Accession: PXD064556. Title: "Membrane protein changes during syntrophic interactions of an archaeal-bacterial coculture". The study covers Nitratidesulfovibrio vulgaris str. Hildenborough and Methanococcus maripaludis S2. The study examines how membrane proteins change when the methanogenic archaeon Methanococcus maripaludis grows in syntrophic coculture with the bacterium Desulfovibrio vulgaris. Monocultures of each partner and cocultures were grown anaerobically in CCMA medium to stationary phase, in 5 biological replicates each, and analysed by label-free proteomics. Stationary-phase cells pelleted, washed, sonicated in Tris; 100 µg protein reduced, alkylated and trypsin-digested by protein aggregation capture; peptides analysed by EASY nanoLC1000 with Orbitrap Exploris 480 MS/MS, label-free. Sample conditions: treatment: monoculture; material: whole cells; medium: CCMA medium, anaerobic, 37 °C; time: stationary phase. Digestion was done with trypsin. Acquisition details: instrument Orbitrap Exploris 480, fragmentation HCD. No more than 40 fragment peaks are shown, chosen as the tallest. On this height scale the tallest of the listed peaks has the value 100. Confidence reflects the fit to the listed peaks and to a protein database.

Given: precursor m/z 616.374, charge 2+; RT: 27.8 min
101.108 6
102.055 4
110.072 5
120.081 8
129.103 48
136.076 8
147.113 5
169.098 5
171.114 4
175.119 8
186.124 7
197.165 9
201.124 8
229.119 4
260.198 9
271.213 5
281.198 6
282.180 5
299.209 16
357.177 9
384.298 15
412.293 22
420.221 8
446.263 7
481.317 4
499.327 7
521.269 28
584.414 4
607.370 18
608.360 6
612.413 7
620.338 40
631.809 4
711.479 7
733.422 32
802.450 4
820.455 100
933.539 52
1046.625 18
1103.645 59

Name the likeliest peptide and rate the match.
KGLLSLVTASSR
Estimated probability: 99%
Other candidates: none

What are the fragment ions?
175.119 y1
420.221 y4
521.269 y5
620.338 y6
733.422 y7
820.455 y8
933.539 y9
1046.625 y10
1103.645 y11
186.124 b2
299.209 b3
412.293 b4
499.327 b5
612.413 b6
711.479 b7
802.450 y8-H2O
169.098 b2-NH3
281.198 b3-H2O
282.180 b3-NH3
481.317 b5-H2O
101.108 a1
271.213 a3
384.298 a4
584.414 a6
607.370 precursor-H2O²⁺
171.114 internal GL
201.124 internal LS

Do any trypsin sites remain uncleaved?
The peptide has 1, after K1.

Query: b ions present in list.
b2, b3, b4, b5, b6 and b7.